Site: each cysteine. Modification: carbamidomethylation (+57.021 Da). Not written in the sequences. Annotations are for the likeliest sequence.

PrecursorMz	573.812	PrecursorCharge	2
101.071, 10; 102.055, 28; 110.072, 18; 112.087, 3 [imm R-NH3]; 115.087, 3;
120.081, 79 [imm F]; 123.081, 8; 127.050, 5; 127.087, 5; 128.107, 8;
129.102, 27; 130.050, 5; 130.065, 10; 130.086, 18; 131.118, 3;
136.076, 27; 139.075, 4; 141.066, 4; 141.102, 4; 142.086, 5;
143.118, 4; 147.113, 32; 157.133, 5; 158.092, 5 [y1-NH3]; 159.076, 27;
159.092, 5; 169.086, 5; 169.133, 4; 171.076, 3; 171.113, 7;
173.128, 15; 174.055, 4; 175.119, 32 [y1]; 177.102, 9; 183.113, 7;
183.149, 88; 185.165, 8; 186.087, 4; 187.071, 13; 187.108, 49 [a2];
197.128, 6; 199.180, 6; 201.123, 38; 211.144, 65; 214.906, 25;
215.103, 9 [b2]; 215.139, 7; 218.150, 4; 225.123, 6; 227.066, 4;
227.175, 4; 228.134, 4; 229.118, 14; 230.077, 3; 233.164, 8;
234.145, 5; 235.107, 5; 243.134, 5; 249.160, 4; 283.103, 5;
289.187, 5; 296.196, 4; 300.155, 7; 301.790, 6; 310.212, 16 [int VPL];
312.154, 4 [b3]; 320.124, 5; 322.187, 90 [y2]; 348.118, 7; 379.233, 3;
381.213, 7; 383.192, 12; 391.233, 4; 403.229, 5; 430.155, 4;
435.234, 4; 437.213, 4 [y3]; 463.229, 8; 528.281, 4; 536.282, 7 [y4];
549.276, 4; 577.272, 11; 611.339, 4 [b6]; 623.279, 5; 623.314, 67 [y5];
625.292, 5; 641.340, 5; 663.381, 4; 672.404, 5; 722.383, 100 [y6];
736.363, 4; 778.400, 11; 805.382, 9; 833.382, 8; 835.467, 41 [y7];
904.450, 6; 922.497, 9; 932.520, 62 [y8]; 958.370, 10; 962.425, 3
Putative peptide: DVPLVSVDFR
Certainty: secure
Explained intensity: 41% | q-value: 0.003 | Observed mass: 1145.609 Da | Specificity: one end was not made by the enzyme

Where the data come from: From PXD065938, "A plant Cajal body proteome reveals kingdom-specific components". The sample was sourced from Nicotiana benthamiana. Conditions of this sample: material: leaf; extract: streptavidin-enriched biotinylated proteins; treatment: biotin labelling; method: Q Exactive HF, top7; pooled peak list. For digestion, trypsin was used. Fragment peaks have been charge-reduced to 1+ wherever their charge could be determined.